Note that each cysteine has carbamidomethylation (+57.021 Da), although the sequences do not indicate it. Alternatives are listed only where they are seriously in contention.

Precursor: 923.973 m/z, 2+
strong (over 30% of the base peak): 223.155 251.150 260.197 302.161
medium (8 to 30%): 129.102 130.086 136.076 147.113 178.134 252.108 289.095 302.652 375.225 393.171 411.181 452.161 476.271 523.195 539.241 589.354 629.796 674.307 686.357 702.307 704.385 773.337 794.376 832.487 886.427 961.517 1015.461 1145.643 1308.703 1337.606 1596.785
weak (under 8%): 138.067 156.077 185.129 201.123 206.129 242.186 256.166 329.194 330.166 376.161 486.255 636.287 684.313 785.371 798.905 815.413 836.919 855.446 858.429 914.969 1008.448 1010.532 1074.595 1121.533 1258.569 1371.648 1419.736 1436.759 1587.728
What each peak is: 147.11 -> y1 +K; 260.20 -> y2 +I; 375.23 -> y3 +D; 476.27 -> y4 +T; 589.35 -> y5 +L; 704.39 -> y6 +D; 832.49 -> y7 +K; 961.52 -> y8 +E; 1074.60 -> y9 +I; 1145.64 -> y10 +A; 1308.70 -> y11 +Y; 1436.76 -> y12 +Q; 1596.79 -> y13 +C; 798.91 -> y13++; 855.45 -> y14++ +L; 251.15 -> b2 +HL; 411.18 -> b3 +C; 539.24 -> b4 +Q; 702.31 -> b5 +Y; 773.34 -> b6 +A; 886.43 -> b7 +I; 1015.46 -> b8 +E; 1258.57 -> b10 +KD; 629.80 -> b10++; 1371.65 -> b11 +L; 1587.73 -> b13 +TD; 794.38 -> b13++; 129.10 -> y1-H2O; 130.09 -> y1-NH3; 242.19 -> y2-H2O; 1419.74 -> y12-NH3; 393.17 -> b3-H2O; 785.37 -> b13-H2O++; 223.16 -> a2; 674.31 -> a5; 858.43 -> a7; 914.97 -> p-H2O++; 185.13 -> int AI; 289.10 -> int CQ; 330.17 -> int DLT; 452.16 -> int CQY; 486.26 -> int IEKD; 523.20 -> int CQYA; 136.08 -> imm(Y)
Rank 1: HLCQYAIEKDLTDIK
Estimated probability: 99%
Next best: none
Modified residues: only the fixed ones; Backbone bonds with an ion: 14 of 14; From protein: Acetyl coenzyme A hydrolase transferase (EmuJ_001087900, A0A068YM40); Residues: 72-86; Neutral mass: 1845.931 Da; Residues whose order the peaks leave open: none

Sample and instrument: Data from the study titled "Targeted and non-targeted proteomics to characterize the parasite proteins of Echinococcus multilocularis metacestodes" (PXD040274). Organism(s): Echinococcus multilocularis. Sample details: material: metacestode vesicle tissue; method: nanoLC C18, Q Exactive, data-dependent label-free. The enzyme used for digestion was trypsin. Dissociation method: HCD.